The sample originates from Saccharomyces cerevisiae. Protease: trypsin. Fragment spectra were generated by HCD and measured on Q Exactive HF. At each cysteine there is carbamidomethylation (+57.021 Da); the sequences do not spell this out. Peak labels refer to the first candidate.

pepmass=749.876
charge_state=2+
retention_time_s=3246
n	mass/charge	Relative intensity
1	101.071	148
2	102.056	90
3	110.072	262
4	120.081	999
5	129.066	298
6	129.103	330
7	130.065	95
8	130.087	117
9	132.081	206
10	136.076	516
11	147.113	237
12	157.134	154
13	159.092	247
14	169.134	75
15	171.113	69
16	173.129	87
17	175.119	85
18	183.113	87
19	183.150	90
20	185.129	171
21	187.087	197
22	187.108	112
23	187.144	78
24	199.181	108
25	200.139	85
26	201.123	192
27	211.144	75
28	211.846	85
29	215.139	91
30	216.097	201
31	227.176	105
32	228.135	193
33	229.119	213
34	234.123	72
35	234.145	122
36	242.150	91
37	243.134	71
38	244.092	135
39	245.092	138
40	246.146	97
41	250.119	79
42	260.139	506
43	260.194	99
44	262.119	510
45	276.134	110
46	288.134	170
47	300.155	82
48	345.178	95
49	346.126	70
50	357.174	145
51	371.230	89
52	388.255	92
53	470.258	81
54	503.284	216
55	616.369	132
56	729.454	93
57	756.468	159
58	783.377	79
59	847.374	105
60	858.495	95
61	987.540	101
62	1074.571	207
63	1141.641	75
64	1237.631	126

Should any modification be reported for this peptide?
No.

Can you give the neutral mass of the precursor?
(m/z − 1.00728) × 2 = 1497.737 Da.

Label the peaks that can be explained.
- y1 +K, 147.113
- y2 +L, 260.194
- y3 +Q, 388.255
- y4 +D, 503.284
- y5 +I, 616.369
- y6 +L, 729.454
- y7 +E, 858.495
- y8 +E, 987.540
- y9 +S, 1074.571
- y10 +Y, 1237.631
- b2 +FN, 262.119
- y1-18, 129.103
- y1-17, 130.087
- y3-17, 371.230
- b2-17, 245.092
- a2, 234.123
- internal SEE, 346.126
- internal LIDQ, 470.258
- Imm-Q, 101.071
- Imm-E, 102.056
- Imm-F, 120.081
- Imm-Y, 136.076

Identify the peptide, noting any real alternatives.
FNYSEELIDQLK (99%)

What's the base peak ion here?
mz=120.081; ion=Imm-F; description=the immonium ion of phenylalanine